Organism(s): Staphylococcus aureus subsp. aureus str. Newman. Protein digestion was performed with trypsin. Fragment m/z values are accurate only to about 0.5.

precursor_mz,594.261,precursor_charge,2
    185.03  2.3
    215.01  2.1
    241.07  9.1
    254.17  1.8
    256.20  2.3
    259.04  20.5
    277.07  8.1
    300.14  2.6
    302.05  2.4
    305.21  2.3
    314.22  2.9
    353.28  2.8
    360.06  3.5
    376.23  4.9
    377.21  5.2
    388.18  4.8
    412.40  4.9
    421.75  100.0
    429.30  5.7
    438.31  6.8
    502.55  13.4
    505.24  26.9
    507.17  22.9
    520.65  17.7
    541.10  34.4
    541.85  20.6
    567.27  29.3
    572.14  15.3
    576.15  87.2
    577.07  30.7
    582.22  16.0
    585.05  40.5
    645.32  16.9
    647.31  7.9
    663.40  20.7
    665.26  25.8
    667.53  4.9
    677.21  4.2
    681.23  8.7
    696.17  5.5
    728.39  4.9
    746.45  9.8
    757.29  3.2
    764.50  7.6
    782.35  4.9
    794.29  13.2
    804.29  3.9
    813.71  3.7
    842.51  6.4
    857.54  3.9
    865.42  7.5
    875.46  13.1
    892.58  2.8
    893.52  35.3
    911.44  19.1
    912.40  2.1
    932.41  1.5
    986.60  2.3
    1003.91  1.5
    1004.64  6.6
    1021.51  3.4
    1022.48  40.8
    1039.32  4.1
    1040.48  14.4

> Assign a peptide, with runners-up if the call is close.
1. EGK(+8)AEGTTEEE, 99%

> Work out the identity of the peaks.
y2 (277.07), y4 (507.17), y6 (665.26), y7 (794.29), y8 (865.42), b7 (681.23), b8 (782.35), b9 (911.44), b10 (1040.48), y2-H2O (259.04), y3-H2O (388.18), y6-H2O (647.31), b3-H2O (305.21), b4-H2O (376.23), b4-NH3 (377.21), b5-H2O (505.24), b7-H2O (663.40), b8-H2O (764.50), b10-H2O (1022.48), b10++ or y10-H2O++ (520.65), p-H2O++ (585.05), b9 isotope (912.40)

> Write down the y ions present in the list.
y2, y4, y6, y7 and y8.

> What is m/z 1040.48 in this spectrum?
The peak at m/z 1040.48 is b10: the first 10 residues (EGKAEGTTEE), charge 1+.

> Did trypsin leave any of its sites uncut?
The peptide contains none.